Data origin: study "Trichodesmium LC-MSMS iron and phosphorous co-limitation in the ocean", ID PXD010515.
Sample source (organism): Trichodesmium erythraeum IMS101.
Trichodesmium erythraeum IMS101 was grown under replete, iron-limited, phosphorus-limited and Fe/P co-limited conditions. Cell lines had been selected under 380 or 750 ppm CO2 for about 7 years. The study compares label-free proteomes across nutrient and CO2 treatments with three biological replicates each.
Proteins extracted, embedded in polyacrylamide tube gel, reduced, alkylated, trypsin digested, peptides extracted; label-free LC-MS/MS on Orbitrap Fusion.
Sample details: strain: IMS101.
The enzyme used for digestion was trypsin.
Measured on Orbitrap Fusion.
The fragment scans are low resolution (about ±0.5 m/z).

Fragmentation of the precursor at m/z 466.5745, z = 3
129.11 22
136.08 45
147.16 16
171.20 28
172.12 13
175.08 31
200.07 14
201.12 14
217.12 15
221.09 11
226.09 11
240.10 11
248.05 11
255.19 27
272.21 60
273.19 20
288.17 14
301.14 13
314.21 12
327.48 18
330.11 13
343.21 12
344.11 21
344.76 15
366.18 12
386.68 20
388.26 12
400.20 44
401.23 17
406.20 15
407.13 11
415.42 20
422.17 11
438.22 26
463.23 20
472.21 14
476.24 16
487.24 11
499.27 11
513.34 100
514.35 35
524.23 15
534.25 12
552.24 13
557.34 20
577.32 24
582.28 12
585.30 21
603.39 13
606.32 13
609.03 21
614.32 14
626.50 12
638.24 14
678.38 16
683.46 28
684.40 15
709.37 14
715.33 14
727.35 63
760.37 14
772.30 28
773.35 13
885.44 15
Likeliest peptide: YHHGGYGLIQPR
Match probability: 99%
Calculated mass: 1396.7000 Da | Explained intensity: 45% | Backbone bonds with an ion: 9 of 11 | Precursor neutral mass: 1396.702 Da | Order not fixed by the main ion series: Y1-H2
Fragment assignments: y4 at 513.34 | y2 at 272.21 | immonium Y at 136.08 | y3 at 400.20 | y4 iso1 at 514.35 | y1 at 175.08 | y6 at 683.46 | b7 at 772.30 | y2-NH3 at 255.19 | b3 at 438.22 | b7^2 at 386.68 | y3 iso1 at 401.23 | a5 at 524.23 | y6 iso1 at 684.40 | b8 at 885.44 | b6 at 715.33 | b5 at 552.24 | b7 iso1 at 773.35 | b2 at 301.14 | b5-H2O at 534.25 | y5 at 626.50